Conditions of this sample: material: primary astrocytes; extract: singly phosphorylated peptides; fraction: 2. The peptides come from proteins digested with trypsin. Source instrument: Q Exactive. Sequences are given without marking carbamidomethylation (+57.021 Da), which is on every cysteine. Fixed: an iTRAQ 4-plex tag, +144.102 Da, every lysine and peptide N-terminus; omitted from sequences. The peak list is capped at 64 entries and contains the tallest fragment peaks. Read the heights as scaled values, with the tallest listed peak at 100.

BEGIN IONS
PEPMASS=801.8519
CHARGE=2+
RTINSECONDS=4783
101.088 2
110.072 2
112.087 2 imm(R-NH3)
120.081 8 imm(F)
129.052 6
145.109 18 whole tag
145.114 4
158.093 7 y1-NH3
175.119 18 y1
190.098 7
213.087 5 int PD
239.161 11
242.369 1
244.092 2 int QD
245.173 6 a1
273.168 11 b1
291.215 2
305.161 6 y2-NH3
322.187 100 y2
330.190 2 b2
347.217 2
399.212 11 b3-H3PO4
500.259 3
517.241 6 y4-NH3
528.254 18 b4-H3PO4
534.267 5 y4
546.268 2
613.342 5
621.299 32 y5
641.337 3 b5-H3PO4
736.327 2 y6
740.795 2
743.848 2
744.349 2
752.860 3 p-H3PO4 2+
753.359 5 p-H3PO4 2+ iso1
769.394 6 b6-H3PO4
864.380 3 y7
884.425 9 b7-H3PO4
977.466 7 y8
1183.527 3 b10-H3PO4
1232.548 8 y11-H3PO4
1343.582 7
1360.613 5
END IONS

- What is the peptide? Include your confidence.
  1. QGS(+79.97)EIQDSPDFR, probability 0.99

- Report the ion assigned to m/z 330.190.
  m/z 330.190 is assigned as b2, that is, the first 2 residues (QG), charge 1+.

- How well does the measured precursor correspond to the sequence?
  theoretical_mz=801.8495; error=+3.0 ppm.

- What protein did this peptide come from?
  Palladin (Palld, Q9ET54), residues 484 to 495.